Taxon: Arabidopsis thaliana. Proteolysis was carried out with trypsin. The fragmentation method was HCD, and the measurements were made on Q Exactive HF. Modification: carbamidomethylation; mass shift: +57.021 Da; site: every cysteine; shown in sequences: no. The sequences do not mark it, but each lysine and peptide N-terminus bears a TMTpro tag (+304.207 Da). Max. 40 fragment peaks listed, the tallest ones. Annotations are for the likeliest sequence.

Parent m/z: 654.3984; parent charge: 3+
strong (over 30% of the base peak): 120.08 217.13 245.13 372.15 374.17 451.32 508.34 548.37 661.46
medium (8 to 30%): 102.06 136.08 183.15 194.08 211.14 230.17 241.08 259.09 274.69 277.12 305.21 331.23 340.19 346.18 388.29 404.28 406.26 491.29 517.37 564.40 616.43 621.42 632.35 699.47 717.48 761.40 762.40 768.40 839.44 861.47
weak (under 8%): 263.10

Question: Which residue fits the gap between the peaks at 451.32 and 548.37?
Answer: Between the peaks lies a gap of 97.05, matching proline (P), for which the residue mass is 97.05.

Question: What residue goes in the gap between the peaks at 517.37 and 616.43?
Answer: The gap equals 99.06 and corresponds to valine (V), which has a residue mass of 99.07.

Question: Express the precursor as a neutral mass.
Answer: Applying (m/z − 1.00728) × 3 yields 1960.173 Da.

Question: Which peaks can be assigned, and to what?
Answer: 102.06 is immonium E, 274.69 is y2^2, 305.21 is tag ion, 340.19 is internal PLE, 404.28 is b1, 451.32 is y1, 517.37 is b2, 548.37 is y2, 616.43 is b3, 699.47 is b4-H2O, 717.48 is b4

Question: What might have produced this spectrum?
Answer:
* VLVTPLELEDPK (99%)

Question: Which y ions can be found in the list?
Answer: y1 and y2.